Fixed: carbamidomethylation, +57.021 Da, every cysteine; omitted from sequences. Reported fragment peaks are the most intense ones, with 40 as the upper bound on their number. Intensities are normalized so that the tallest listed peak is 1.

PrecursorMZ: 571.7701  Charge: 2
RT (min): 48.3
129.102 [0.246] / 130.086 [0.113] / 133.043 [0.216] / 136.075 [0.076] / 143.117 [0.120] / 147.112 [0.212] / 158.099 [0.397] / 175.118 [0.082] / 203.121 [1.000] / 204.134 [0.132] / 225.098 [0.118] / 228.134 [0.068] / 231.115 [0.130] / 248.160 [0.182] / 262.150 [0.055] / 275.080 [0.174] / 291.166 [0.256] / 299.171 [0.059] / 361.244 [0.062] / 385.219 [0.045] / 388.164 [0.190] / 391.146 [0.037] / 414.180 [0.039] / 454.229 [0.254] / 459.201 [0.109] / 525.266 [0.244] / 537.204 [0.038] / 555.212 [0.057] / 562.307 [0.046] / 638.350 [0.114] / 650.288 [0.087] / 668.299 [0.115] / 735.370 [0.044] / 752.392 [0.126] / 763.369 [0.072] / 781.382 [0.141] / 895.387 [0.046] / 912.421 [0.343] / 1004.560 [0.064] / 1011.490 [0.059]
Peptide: MVCNLAYSGK
How sure: very strong, 99%
Modified residues: only the fixed ones | Chemical formula: C48H79N13O15S2 | Intensity explained: 71% | Protein match: 26S proteasome non-ATPase regulatory subunit 10 (PSMD10, O75832) | Location: 9-18 | Protein's organism: Homo sapiens | Measured neutral mass: 1141.526 Da | Termini: one end was not made by the enzyme | Order taken from the database: none
Peak annotations:
129.102 [0.246] y1-H2O / 130.086 [0.113] y1-NH3 / 133.043 [0.216] immonium C(cam) / 136.075 [0.076] immonium Y / 143.117 [0.120] ? / 147.112 [0.212] y1 / 158.099 [0.397] ? / 175.118 [0.082] ? / 203.121 [1.000] a2 / 204.134 [0.132] y2 / 225.098 [0.118] ? / 228.134 [0.068] int(NL) / 231.115 [0.130] b2 / 248.160 [0.182] ? / 262.150 [0.055] ? / 275.080 [0.174] int(CN) / 291.166 [0.256] y3 / 299.171 [0.059] int(NLA) / 361.244 [0.062] ? / 385.219 [0.045] ? / 388.164 [0.190] int(CNL) / 391.146 [0.037] b3 / 414.180 [0.039] ? / 454.229 [0.254] y4 / 459.201 [0.109] int(CNLA) / 525.266 [0.244] y5 / 537.204 [0.038] ? / 555.212 [0.057] ? / 562.307 [0.046] ? / 638.350 [0.114] y6 / 650.288 [0.087] ? / 668.299 [0.115] ? / 735.370 [0.044] y7-NH3 / 752.392 [0.126] y7 / 763.369 [0.072] ? / 781.382 [0.141] ? / 895.387 [0.046] y8-NH3 / 912.421 [0.343] y8 / 1004.560 [0.064] ? / 1011.490 [0.059] y9

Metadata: Species in the dataset: Homo sapiens and Mus musculus. Digestion protease: trypsin. The instrument was Orbitrap Exploris 480.